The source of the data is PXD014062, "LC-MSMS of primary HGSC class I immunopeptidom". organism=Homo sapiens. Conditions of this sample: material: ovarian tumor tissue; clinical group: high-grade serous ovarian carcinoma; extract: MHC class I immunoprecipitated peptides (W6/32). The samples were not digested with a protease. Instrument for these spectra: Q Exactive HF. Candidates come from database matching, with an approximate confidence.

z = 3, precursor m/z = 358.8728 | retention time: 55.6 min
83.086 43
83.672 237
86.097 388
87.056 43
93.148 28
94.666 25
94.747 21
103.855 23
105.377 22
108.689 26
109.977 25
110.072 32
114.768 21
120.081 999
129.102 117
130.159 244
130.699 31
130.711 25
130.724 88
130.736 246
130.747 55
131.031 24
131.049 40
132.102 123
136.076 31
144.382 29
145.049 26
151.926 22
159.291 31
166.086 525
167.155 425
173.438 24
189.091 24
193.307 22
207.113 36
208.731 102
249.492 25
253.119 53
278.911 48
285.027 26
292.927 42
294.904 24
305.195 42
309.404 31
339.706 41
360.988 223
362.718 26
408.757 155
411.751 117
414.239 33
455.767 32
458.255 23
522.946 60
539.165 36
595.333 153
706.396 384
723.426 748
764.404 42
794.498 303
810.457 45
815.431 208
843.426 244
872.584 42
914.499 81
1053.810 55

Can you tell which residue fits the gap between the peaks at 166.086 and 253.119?
The peaks are 87.033 apart, matching serine (S) with residue mass 87.032.

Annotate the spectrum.
immonium L/I = 86.097, immonium N = 87.056, immonium F = 120.081, y1 = 166.086, y2 = 253.119, b5++ = 305.195, b7++ = 411.751, internal PRNLN = 595.333, b6-NH3 = 706.396, b6 = 723.426

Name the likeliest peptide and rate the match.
{"KPRNLNVSF": 0.90}